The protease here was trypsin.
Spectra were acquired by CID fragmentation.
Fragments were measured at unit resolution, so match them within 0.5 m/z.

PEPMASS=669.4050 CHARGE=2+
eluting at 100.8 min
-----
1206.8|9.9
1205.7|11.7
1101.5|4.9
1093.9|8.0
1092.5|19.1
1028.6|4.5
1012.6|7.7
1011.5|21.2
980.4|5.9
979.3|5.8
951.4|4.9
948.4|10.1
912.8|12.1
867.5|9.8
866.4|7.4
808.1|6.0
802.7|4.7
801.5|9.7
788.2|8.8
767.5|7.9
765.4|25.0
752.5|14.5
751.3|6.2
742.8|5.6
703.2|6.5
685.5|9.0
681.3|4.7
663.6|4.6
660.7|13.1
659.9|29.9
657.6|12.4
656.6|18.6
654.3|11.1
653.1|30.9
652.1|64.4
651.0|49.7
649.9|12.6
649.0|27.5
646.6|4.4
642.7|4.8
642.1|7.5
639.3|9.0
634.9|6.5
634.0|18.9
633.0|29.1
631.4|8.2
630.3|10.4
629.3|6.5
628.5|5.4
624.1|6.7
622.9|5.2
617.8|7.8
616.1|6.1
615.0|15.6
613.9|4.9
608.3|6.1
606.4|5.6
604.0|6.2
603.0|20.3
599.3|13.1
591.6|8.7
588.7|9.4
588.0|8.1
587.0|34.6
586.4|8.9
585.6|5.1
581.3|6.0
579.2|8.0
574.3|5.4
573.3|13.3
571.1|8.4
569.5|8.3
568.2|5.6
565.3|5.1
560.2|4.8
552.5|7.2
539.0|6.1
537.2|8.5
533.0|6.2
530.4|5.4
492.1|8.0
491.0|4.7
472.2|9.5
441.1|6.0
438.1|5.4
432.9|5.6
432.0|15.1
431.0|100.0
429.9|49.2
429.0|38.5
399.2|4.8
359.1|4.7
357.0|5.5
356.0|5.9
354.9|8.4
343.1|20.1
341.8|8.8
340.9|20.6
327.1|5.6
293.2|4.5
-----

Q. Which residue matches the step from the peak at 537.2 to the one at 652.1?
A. It works out to 114.9, which fits aspartate (D) (residue mass 115.0).

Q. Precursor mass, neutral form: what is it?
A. 1336.795 Da, obtained as 2 × (m/z − 1.00728).

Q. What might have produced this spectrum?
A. LNVPIDLTLLLN
ID confidence: 0.99
Alternative assignments: none

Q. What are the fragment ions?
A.
- 359.1: y3
- 472.2: y4
- 573.3: y5
- 801.5: y7
- 1011.5: y9
- 327.1: b3
- 537.2: b5
- 652.1: b6
- 765.4: b7
- 866.4: b8
- 1092.5: b10
- 1205.7: b11
- 574.3: y5+i
- 653.1: b6+i
- 1012.6: y9+i
- 1206.8: b11+i

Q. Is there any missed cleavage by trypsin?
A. No site was missed.

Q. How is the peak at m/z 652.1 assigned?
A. The peak at m/z 652.1 is b6: the first 6 residues (LNVPID), charge 1+.

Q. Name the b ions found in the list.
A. b3, b5, b6, b7, b8, b10 and b11.